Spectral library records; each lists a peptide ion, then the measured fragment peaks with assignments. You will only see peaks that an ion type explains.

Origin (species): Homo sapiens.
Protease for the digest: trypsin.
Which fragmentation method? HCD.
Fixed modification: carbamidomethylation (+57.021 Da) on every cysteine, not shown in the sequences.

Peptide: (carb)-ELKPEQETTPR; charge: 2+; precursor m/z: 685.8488
145.061 5 a1
173.056 17 b1
175.119 4 y1
199.108 2 internal TP
226.155 1 internal KP
227.103 4 internal PE
240.097 2 internal EQ-H2O
242.186 13 internal LK
255.145 3 y2-NH3
258.108 1 internal EQ
272.172 4 y2
286.139 3 b2
355.161 3 internal PEQ
373.219 2 y3
397.208 1 b3-NH3
474.266 5 y4
479.235 4 y8²⁺
484.203 2 internal PEQE
534.770 1 y9-NH3²⁺
543.283 6 y9²⁺
603.309 4 y5
714.345 1 y6-NH3
731.368 9 y6
860.410 5 y7
939.451 2 y8-H2O
957.463 100 y8
1085.559 5 y9
1198.641 1 y10
Confidence in the match: 0.99

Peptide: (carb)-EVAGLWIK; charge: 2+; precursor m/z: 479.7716
129.102 9 y1-H2O
130.086 6 y1-NH3
143.118 4 internal VA-CO
145.061 36 a1
147.113 20 y1
159.092 48 immonium W
171.112 5 internal VA
173.056 100 b1
228.134 6 internal VAG
242.150 11 internal AGL
242.186 3 y2-H2O
244.129 3 a2
260.197 23 y2
272.124 24 b2
272.176 20 internal LW-CO
300.170 11 internal LW
341.218 7 internal VAGL
343.160 3 b3
357.192 22 internal GLW
400.183 6 b4
428.228 30 internal AGLW
429.251 1 y3-NH3
446.275 29 y3
470.276 4 internal GLWI
559.360 9 y4
616.381 38 y5
687.418 45 y6
786.486 19 y7
Confidence in the match: 0.99

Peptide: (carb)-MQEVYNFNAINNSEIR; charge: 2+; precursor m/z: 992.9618
101.071 3 immonium Q
102.055 2 immonium E
120.081 5 immonium F
136.076 21 immonium Y
147.059 23 a1
158.093 4 y1-NH3
175.119 32 y1
229.093 3 internal NN
240.098 3 internal QE-H2O
258.108 14 internal QE
262.118 7 internal NF
271.176 7 y2-NH3
275.118 6 a2
278.113 8 internal YN
286.086 15 b2-NH3
288.203 24 y2
303.112 96 b2
333.157 3 internal FNA
339.166 5 internal QEV-H2O
357.177 12 internal QEV
392.183 4 internal EVY
404.159 5 a3
415.128 13 b3-NH3
417.246 6 y3
425.183 2 internal YNF
432.155 100 b3
447.198 4 internal NFNA
503.231 7 a4
504.279 7 y4
514.196 4 b4-NH3
531.223 14 b4
601.292 5 y5-NH3
618.320 13 y5
715.334 5 y6-NH3
732.364 26 y6
828.425 3 y7-NH3
845.451 13 y7
916.487 18 y8
1013.498 6 y9-NH3
1030.529 28 y9
1177.596 21 y10
1274.616 6 y11-NH3
1291.638 22 y11
1454.704 13 y12
1553.774 4 y13
Confidence in the match: 0.99

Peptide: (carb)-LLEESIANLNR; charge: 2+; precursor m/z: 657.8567
129.102 61 a1
157.097 72 b1
157.133 4 internal IA-CO
173.128 10 internal SI-CO
175.119 23 y1
185.128 4 internal IA
186.087 5 internal AN
201.123 7 internal SI
215.139 25 internal LE-CO
228.133 4 internal NL
241.082 10 internal EE-H2O
242.186 7 a2
243.134 37 internal LE
259.092 15 internal EE
270.181 63 b2
272.135 10 y2-NH3
289.162 18 y2
299.171 8 internal IAN
328.113 16 internal EES-H2O
346.124 5 internal EES
372.177 16 internal LEE
385.219 8 y3-NH3
386.203 5 internal SIAN
399.223 31 b3
402.246 16 y3
459.207 5 internal LEES
499.260 12 y4-NH3
516.288 34 y4
528.268 6 b4
570.301 7 y5-NH3
587.326 100 y5
597.285 9 b5-H2O
615.300 4 b5
683.383 4 y6-NH3
700.409 39 y6
769.435 7 y7-H2O
770.419 5 y7-NH3
787.442 93 y7
898.472 12 y8-H2O
916.485 99 y8
1009.511 4 b9-NH3
1027.516 15 y9-H2O
1028.501 14 y9-NH3
1045.527 94 y9
1158.610 27 y10
Confidence in the match: 0.99